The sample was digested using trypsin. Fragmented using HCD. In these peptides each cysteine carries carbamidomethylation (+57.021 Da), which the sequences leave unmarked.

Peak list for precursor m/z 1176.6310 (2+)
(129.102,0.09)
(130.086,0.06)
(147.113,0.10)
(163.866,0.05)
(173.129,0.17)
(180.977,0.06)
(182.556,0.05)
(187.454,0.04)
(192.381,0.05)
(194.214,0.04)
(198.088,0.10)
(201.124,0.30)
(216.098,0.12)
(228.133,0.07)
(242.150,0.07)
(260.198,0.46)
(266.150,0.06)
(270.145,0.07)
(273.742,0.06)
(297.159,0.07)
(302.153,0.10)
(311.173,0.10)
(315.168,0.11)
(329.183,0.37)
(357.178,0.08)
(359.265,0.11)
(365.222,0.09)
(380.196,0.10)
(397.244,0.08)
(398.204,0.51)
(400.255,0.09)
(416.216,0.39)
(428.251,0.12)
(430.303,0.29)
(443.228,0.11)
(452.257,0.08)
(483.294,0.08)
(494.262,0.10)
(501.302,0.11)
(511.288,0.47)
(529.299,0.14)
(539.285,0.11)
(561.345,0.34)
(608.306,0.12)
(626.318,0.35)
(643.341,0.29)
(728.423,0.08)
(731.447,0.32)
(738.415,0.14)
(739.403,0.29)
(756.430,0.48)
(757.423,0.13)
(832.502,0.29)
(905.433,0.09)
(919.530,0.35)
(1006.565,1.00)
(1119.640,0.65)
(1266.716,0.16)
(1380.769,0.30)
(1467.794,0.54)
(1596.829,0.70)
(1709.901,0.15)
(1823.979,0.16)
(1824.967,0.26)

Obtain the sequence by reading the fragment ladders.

The neutral mass is 2351.247 Da for the 2+ precursor at m/z 1176.6310.

y series, reading in from the C-terminus, initial value water plus a proton (19.018):
y1 147.113: +128.095 = K
y2 260.198: +113.085 = L/I
y3 359.265: +99.067 = V
y4 430.303: +71.038 = A
y5 561.345: +131.042 = M
y7 731.447: +170.102 = a gap, perhaps A + V, or G + L/I
y8 832.502: +101.055 = T
y9 919.530: +87.028 = S
y10 1006.565: +87.035 = S
y11 1119.640: +113.075 = L/I
y12 1266.716: +147.076 = F
y13 1380.769: +114.053 = N
y14 1467.794: +87.025 = S
y15 1596.829: +129.035 = E
y16 1709.901: +113.072 = L/I
Step from the final y ion to the whole peptide (MH+): 642.35 = residues left unassigned

The b series is read from the N-terminus and starts from a proton (1.007):
b2 201.124: +200.117 = a gap, perhaps L/I + S, or T + V
b3 329.183: +128.059 = Q
b4 416.216: +87.033 = S
b5 529.299: +113.083 = L/I
b6 643.341: +114.042 = N
b7 756.430: +113.089 = L/I

Sequence with mass gaps: [200.117]QSLNLESNFLSST[170.102]MAVLK. Each L may be isoleucine.

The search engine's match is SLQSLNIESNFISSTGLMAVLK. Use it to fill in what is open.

200.117: SL, 200.116 by calculation
170.102: GL, 170.106 by calculation
Whole peptide: calculated 2351.241 Da, measured 2351.247.

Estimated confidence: 99%
Peak annotations:
m/z 129.102: y1-H2O
m/z 130.086: y1-NH3
m/z 147.113: y1
m/z 173.129: a2
m/z 198.088: internal-QS-H2O
m/z 201.124: b2
m/z 216.098: internal-QS
m/z 228.133: internal-LN
m/z 242.150: internal-LQ
m/z 260.198: y2
m/z 297.159: internal-SLN-H2O
m/z 302.153: internal-GLM
m/z 311.173: b3-H2O
m/z 315.168: internal-SLN
m/z 329.183: b3
m/z 357.178: internal-NIE
m/z 359.265: y3
m/z 398.204: b4-H2O
m/z 416.216: b4
m/z 428.251: internal-SLNI
m/z 430.303: y4
m/z 443.228: internal-QSLN
m/z 501.302: a5
m/z 511.288: b5-H2O
m/z 529.299: b5
m/z 561.345: y5
m/z 626.318: b6-NH3
m/z 643.341: b6
m/z 731.447: y7
m/z 738.415: b7-H2O
m/z 739.403: b7-NH3
m/z 756.430: b7
m/z 832.502: y8
m/z 919.530: y9
m/z 1006.565: y10
m/z 1119.640: y11
m/z 1266.716: y12
m/z 1380.769: y13
m/z 1467.794: y14
m/z 1596.829: y15
m/z 1709.901: y16
m/z 1823.979: y17